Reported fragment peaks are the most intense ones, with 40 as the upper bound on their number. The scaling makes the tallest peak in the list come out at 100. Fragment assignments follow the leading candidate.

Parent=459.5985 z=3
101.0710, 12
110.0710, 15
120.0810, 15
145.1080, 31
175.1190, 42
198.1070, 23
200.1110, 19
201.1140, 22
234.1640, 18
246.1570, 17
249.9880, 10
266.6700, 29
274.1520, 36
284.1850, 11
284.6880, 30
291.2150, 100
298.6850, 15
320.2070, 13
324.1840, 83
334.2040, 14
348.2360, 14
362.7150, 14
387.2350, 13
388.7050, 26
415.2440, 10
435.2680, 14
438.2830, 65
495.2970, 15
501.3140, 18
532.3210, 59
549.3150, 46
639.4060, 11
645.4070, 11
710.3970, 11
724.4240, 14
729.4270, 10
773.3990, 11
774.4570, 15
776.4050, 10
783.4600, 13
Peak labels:
291.2150	y1
438.2830	y2
710.3970	y5
298.6850	b4++
334.2040	b5++
724.4240	b6
362.7150	b6++
549.3150	y3-NH3
101.0710	imm. Q
120.0810	imm. F
145.1080	tag ion
Top hit: [iTRAQ4plex]-RPPTAGSQFK[iTRAQ4plex] (prob. 0.99)
Molecular formula: C56[13C]6H101N17[15N]2O16; Theoretical neutral mass: 1375.7816 Da; Explained intensity: 35%; Bonds covered: 5 of 9; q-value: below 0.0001; Species: Mus musculus; Observed mass: 1375.774 Da

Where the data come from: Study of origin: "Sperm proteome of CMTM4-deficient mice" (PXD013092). The sample originates from Mus musculus. Sample details: material: sperm; itraq mix: Cmtm4 knockout and wild type. Digestion of the proteins employed trypsin. Tandem mass spectra were obtained on Q Exactive.